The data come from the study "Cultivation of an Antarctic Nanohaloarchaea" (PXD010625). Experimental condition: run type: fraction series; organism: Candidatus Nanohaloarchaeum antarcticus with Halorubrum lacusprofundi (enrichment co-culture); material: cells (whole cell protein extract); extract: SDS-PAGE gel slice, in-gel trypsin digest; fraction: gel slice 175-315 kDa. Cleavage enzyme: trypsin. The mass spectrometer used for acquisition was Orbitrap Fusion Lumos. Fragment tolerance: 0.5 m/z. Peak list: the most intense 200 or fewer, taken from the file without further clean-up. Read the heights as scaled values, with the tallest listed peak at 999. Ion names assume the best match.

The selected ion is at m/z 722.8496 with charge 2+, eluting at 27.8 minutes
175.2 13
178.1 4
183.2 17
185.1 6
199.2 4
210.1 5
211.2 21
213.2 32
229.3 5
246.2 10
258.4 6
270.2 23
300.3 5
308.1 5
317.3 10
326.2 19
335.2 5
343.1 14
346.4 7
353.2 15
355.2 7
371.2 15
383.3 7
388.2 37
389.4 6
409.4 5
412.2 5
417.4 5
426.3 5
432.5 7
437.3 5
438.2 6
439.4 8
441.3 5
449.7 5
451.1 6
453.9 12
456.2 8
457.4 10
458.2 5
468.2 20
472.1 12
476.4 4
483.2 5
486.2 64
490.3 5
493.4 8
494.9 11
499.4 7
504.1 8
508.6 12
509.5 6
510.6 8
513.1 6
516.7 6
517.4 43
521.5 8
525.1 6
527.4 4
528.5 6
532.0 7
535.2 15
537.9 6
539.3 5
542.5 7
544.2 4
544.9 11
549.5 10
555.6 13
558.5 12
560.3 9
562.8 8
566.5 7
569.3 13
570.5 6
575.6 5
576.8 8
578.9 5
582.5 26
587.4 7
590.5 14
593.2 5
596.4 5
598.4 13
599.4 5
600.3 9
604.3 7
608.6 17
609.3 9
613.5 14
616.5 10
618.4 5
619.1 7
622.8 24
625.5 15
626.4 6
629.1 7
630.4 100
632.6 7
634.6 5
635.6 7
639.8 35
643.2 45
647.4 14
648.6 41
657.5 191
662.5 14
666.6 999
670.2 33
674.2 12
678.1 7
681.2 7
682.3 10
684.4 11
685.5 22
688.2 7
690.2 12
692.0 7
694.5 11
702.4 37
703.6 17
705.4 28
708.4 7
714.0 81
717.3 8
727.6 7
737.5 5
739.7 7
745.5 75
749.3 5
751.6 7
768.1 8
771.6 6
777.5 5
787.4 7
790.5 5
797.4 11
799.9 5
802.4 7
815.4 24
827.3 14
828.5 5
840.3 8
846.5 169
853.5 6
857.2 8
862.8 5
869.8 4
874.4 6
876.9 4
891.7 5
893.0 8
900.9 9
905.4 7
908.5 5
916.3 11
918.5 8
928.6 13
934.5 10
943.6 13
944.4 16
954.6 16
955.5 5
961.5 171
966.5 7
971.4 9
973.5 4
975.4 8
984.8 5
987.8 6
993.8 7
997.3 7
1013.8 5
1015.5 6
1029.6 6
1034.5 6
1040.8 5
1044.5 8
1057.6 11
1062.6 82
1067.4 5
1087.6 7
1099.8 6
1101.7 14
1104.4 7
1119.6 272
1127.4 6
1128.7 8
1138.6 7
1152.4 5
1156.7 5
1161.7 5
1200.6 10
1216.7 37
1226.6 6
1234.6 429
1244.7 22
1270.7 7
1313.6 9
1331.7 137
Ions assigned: 388.2 -> y4 | 517.4 -> y5 +E | 630.4 -> y6 +L | 745.5 -> y7 +D | 846.5 -> y8 +T | 961.5 -> y9 +D | 1062.6 -> y10 +T | 1119.6 -> y11 +G | 1234.6 -> y12 +D | 1331.7 -> y13 +P | 666.6 -> y13++ | 211.2 -> b2 +IP | 815.4 -> b8 | 1216.7 -> y12-H2O | 657.5 -> y13-H2O++ | 714.0 -> p-H2O++ | 389.4 -> y4 iso1
Best candidate: IPDGTDTDLEAAAR
Certainty: 99%
Modifications: none
Molecular formula: C59H97N17O25
Calculated monoisotopic mass: 1443.6842 Da
Precursor mass error: +0.3 ppm
Explained intensity: 62%
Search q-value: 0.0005
Order not shown by the fragments: A11-R14